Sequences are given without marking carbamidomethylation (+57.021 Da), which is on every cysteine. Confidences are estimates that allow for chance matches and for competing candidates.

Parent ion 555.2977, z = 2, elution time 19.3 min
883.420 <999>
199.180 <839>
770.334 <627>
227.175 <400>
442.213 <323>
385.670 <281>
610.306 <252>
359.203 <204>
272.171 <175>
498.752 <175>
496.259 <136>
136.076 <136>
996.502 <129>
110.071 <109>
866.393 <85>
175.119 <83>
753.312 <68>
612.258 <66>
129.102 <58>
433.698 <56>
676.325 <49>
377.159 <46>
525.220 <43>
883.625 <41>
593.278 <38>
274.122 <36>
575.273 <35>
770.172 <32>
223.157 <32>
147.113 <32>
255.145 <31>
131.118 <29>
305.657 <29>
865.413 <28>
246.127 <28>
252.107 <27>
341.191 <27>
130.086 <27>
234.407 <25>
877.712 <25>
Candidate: IIICNHSPR
P(correct): 99%
Chemical formula: C47H80N16O13S; Monoisotopic mass: 1108.5811 Da; Matched intensity: 90%; Residues the ladder does not order: none
Peaks accounted for: 110.071 = imm. H; 175.119 = y1; 199.180 = a2; 227.175 = b2; 246.127 = internal IC-CO; 252.107 = internal NH; 255.145 = y2-NH3; 272.171 = y2; 274.122 = internal IC; 305.657 = y5++; 341.191 = y3-H2O; 359.203 = y3; 377.159 = y6-NH3++; 385.670 = y6++; 433.698 = y7-NH3++; 442.213 = y7++; 496.259 = y4; 498.752 = y8++; 525.220 = internal ICNH; 593.278 = y5-NH3; 610.306 = y5; 753.312 = y6-NH3; 770.334 = y6; 865.413 = y7-H2O; 866.393 = y7-NH3; 883.420 = y7; 996.502 = y8

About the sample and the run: Experimental condition: run type: standard. Ion dissociation was performed by HCD. No biological sample was used; the peptides were synthesised.